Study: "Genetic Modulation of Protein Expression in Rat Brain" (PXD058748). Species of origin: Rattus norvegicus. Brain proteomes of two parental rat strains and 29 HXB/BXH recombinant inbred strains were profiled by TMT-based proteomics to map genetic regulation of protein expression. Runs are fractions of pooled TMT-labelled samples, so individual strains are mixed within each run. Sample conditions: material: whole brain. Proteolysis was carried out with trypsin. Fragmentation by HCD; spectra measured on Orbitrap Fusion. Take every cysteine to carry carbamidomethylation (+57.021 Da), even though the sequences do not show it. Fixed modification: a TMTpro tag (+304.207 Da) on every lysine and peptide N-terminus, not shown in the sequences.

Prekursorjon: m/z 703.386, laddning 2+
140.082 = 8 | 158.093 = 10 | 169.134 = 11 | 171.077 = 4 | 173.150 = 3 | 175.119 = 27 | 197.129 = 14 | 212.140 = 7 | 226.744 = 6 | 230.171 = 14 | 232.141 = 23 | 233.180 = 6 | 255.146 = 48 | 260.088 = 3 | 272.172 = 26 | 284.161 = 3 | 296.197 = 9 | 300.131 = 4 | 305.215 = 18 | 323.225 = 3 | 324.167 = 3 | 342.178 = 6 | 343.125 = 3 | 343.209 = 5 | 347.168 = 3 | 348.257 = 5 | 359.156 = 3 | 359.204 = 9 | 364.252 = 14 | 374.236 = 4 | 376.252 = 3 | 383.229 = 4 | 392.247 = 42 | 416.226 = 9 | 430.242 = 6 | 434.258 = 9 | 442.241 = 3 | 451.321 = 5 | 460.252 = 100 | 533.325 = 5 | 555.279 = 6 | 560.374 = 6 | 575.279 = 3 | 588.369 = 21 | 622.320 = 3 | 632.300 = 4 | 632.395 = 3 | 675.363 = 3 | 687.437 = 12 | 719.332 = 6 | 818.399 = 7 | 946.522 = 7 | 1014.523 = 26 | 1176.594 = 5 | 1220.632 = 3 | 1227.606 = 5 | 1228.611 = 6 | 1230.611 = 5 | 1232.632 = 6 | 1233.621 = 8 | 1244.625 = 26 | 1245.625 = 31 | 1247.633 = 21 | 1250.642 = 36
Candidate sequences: {"SPVVSGDTSPR": 0.99}
Formula: C53[13C]7H101N15[15N]2O21 | Bond coverage: 9 of 10 | Residues whose order the peaks leave open: P2-V3
Peak labels: 158.093 y1-17, 169.134 PV-28 internal, 175.119 y1, 197.129 PV internal, 255.146 y2-17, 260.088 SGD internal, 272.172 y2, 296.197 PVV internal, 305.215 tag ion, 342.178 y3-17, 359.156 VSGD internal, 359.204 y3, 364.252 a1, 383.229 PVVS internal, 392.247 b1, 442.241 y4-18, 460.252 y4, 555.279 PVVSGD internal, 560.374 a3, 575.279 y5, 588.369 b3, 632.300 y6, 687.437 b4, 719.332 y7, 818.399 y8, 946.522 b7, 1014.523 y10